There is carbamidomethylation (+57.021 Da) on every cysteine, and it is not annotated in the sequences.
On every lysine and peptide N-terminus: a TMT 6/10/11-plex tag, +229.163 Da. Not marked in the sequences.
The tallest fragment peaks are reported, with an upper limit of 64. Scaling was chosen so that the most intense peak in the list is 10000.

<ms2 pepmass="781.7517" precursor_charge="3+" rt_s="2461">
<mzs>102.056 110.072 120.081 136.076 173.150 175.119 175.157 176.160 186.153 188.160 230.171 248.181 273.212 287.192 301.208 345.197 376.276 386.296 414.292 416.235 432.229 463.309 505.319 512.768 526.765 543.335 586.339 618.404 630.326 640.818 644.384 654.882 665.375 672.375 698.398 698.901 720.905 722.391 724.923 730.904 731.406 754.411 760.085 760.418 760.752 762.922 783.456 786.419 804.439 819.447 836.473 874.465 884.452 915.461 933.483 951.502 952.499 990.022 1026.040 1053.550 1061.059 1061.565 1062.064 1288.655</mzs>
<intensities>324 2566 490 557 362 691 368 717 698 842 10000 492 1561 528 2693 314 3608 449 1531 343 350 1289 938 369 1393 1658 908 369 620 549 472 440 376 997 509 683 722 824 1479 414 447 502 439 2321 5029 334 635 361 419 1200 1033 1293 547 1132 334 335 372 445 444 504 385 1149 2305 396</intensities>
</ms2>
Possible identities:
  ALEEM[+15.9949]ESKDW[+31.9898]LEK [0.90]
Mass error: +2.1 ppm; Organism: Mus musculus; Order taken from the database: none
Identified fragments: {"376.276": "y1", "505.319": "y2", "618.404": "y3", "836.473": "y4", "951.502": "y5", "654.882": "y6²⁺", "698.398": "y7²⁺", "762.922": "y8²⁺", "301.208": "b1", "414.292": "b2", "543.335": "b3", "672.375": "b4", "819.447": "y4-NH3", "933.483": "y5-H2O", "754.411": "y8-NH3²⁺", "884.452": "b6-CH4SO", "273.212": "a1", "386.296": "a2", "644.384": "a4", "760.418": "precursor-CH4SO³⁺", "102.056": "E immonium", "230.171": "intact tag", "698.901": "y7²⁺ M+1", "760.752": "precursor-CH4SO³⁺ M+1", "952.499": "y5 M+1"}

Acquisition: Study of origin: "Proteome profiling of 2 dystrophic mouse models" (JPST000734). Sampled organism(s): Mus musculus. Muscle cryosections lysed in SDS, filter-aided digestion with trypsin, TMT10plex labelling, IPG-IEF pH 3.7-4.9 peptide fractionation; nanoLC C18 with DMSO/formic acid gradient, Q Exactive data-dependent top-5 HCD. Sample details: strain: C57BL/6 background; material: tibialis anterior muscle; health: mixed: healthy and Duchenne muscular dystrophy models; multiplexed genotypes: wild type, mdx, mdx52 (3 mice each); fraction: IEF fraction 36. The peptides result from digestion with trypsin. The peptide ions were fragmented by HCD; the mass spectrometer was Q Exactive.